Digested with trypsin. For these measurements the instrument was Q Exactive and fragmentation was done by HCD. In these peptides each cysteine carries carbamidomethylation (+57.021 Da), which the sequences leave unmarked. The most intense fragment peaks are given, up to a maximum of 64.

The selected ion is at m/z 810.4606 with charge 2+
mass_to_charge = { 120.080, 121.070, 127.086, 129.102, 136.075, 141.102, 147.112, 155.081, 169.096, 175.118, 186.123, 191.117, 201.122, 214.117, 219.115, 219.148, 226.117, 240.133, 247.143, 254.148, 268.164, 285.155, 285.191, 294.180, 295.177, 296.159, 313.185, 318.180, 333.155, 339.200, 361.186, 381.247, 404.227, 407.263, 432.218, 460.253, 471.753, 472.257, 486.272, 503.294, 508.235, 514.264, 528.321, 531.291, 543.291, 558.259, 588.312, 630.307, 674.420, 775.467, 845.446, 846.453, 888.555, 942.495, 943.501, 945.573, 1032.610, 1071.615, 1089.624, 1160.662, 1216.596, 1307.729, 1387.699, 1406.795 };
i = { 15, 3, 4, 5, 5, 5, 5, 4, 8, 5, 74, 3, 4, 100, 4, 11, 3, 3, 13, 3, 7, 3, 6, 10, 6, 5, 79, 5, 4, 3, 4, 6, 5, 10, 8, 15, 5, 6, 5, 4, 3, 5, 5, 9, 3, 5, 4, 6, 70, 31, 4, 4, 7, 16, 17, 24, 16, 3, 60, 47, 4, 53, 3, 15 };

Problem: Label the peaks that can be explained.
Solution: 147.112 y1 | 294.180 y2 | 407.263 y3 | 674.420 y6 | 775.467 y7 | 888.555 y8 | 945.573 y9 | 1032.610 y10 | 1089.624 y11 | 1160.662 y12 | 1307.729 y13 | 1406.795 y14 | 214.117 b2 | 313.185 b3 | 460.253 b4 | 531.291 b5 | 588.312 b6 | 845.446 b9 | 129.102 y1-H2O | 1071.615 y11-H2O | 295.177 b3-H2O | 296.159 b3-NH3 | 514.264 b5-NH3 | 186.123 a2 | 285.191 a3 | 503.294 a5 | 127.086 int. PG-CO | 155.081 int. PG | 219.148 int. VF-CO | 247.143 int. VF | 268.164 int. PGL | 318.180 int. VFA | 381.247 int. PGLL | 120.080 imm. F | 846.453 b9 isotope

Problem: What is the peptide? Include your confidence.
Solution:
1. NVVFAGSGITPGLLFK (confidence 99%)

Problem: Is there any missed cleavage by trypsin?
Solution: None.

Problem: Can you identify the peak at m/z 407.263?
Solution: Identity of m/z 407.263: y3 - the last 3 residues (LFK), charge 1+.